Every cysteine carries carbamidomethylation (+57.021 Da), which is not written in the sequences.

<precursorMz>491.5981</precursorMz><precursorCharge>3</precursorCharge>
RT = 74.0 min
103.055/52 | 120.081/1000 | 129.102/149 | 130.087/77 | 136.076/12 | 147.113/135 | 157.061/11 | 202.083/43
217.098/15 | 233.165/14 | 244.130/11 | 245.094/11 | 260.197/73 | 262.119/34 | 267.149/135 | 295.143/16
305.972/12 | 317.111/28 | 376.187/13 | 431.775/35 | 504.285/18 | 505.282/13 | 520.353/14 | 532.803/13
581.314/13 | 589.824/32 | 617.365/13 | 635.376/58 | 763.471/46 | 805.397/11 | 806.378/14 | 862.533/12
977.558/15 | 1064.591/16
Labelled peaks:
  120.08 imm F
  129.10 y1-H2O
  267.15 a2
  147.11 y1
  130.09 y1-NH3
  260.20 y2
  635.38 y5
  763.47 y6
  202.08 int(NS)
  431.78 y7²⁺
  262.12 int(FN)
  589.82 y10²⁺
  317.11 int(NSD)
  504.29 int(KDFI)
  1064.59 y9
  295.14 b2
  977.56 y8
  520.35 y4
  617.37 y5-H2O
  532.80 y9²⁺
  376.19 int(DFI)
  581.31 y10-NH3²⁺
  862.53 y7
  244.13 int(KD)
Proposed sequence: FFNSDVKDFIIK (99%)
Calculated monoisotopic mass: 1471.7711 Da | Intensity explained: 92% | Bonds covered: 9 of 11 | From protein: Cyclic-di-AMP phosphodiesterase (CD630_36590, Q181R1) | Residues: 541-552 | Protein's organism: Clostridioides difficile | Observed mass: 1471.772 Da | Residues whose order the peaks leave open: F9-I10

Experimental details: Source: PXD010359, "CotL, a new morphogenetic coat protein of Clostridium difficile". Origin (species): Clostridioides difficile 630. Recorded for this sample: strain: 630; material: spores; extract: total spore proteins, urea 8 M. The peptides come from proteins digested with trypsin. Instrument: Q Exactive HF; fragmentation: HCD.